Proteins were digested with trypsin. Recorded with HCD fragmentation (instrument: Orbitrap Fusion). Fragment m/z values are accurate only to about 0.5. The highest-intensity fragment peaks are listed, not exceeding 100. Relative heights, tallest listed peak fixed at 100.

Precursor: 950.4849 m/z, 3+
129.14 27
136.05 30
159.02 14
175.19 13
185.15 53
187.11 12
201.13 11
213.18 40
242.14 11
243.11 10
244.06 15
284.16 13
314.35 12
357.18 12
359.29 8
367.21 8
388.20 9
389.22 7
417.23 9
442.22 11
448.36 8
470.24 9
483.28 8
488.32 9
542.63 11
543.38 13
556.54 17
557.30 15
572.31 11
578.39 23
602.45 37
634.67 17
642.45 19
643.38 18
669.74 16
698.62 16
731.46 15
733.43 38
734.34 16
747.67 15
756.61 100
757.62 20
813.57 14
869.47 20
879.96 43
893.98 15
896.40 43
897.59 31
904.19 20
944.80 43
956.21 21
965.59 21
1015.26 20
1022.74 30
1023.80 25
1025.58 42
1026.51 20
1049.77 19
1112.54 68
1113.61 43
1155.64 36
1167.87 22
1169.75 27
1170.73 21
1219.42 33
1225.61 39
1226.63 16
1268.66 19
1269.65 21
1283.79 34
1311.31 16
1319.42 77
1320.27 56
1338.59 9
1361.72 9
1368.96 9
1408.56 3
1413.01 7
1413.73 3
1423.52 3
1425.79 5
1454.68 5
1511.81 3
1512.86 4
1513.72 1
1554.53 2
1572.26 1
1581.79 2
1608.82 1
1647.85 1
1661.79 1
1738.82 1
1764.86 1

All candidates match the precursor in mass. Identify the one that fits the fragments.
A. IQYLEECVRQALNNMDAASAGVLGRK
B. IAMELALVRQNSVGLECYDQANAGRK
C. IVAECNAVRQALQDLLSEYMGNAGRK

Candidate C. Matches (b and y ions) = 3 for A, 4 for B and 29 for C.

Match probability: 0.99
Peak identities: y1-18 129.14 | imm Y 136.05 | a2 185.15 | b2 213.18 | b3 284.16 | y7^2 367.21 | a5 488.32 | b11^2 578.39 | y6 602.45 | y7 733.43 | y7 M+1 734.34 | b14^2 756.61 | b16^2 869.47 | y24^3 879.96 | y8 896.40 | y8 M+1 897.59 | b17-18^2 904.19 | p-18^3 944.80 | y9 or y18^2 1025.58 | y10 1112.54 | y10 M+1 1113.61 | b11 1155.64 | y21^2 1167.87 | y22^2 1219.42 | y11 1225.61 | y11 M+1 1226.63 | b12 1268.66 | y23^2 1283.79 | y24^2 1319.42 | y12 1338.59 | y25^2 1368.96 | b14 1511.81 | y14 1581.79